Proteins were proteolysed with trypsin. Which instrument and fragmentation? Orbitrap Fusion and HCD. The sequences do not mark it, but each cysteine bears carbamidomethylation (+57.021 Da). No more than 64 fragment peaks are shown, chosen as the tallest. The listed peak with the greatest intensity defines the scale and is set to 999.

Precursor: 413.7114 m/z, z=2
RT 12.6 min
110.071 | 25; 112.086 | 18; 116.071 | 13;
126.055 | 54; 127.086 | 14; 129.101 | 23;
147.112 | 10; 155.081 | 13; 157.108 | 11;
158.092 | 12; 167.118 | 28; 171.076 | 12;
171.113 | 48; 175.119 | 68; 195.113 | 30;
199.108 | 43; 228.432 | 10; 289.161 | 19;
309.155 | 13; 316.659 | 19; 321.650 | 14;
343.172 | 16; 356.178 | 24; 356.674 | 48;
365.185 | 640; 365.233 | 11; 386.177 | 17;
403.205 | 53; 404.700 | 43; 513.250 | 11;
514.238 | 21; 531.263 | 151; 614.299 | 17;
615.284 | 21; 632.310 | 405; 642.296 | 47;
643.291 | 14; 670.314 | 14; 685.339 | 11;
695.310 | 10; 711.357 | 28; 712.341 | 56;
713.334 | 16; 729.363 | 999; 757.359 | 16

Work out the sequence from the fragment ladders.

Precursor m/z 413.7114, charge 2+, neutral mass 825.408 Da.

Beginning at water plus a proton (19.018), read the y ions from the C-terminus:
y1 175.119: +156.101 = R
y2 289.161: +114.042 = N
y3 403.205: +114.044 = N
y4 531.263: +128.058 = Q
y5 632.310: +101.047 = T
y6 729.363: +97.053 = P
From the final y ion to the full peptide (MH+): 97.05 = P

Record: peptide PPTQNNR, matched; mass 825.409 Da, calculated.

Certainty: high
Fragment assignments: imm. R-NH3 (112.086) | y1-H2O (157.108) | y1-NH3 (158.092) | a2 (167.118) | internal PT-CO (171.113) | y1 (175.119) | b2 (195.113) | internal PT (199.108) | y2 (289.161) | y5 2+ (316.659) | y6-H2O 2+ (356.178) | y6-NH3 2+ (356.674) | y6 2+ (365.185) | y3-NH3 (386.177) | y3 (403.205) | y4-H2O (513.250) | y4-NH3 (514.238) | y4 (531.263) | y5-H2O (614.299) | y5-NH3 (615.284) | y5 (632.310) | y6-H2O (711.357) | y6-NH3 (712.341) | y6 (729.363)